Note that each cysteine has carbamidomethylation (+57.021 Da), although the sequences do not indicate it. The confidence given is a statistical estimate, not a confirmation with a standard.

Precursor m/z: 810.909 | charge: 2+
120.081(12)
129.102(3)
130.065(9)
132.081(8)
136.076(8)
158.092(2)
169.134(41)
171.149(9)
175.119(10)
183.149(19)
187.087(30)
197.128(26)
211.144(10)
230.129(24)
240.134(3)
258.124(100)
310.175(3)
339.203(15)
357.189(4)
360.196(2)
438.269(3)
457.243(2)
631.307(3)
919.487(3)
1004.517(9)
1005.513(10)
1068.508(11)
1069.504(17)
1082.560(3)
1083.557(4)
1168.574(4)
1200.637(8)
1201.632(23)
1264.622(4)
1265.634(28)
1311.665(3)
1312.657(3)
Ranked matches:
#1 AWVPVYSTM(+15.99)IFYK, 0.90
Modifications: oxidation on M9; Elemental formula: C80H113N15O19S; Calculated monoisotopic mass: 1619.8058 Da; Intensity explained: 37%; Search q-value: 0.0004; Precursor neutral mass: 1619.803 Da; Residues the ladder does not order: A1-W2, P4-V5, Y6-I10, Y12-K13
Peak assignments:
y(2) 310.175
y(3) 457.243
y(8) 1068.508
y(10) 1264.622
b(2) 258.124
b(3) 357.189
b(11) 1311.665
y(1)-H2O 129.102
a(2) 230.129
F immonium 120.081
Y immonium 136.076
b(11) iso1 1312.657

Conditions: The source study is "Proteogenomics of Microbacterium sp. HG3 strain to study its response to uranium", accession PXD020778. The biological source of the sample is Microbacterium sp. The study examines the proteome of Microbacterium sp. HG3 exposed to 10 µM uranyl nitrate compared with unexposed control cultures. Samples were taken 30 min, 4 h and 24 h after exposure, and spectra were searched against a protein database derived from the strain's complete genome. The sample: strain: HG3. Proteolytic enzyme: trypsin. The spectra were recorded on Q Exactive HF.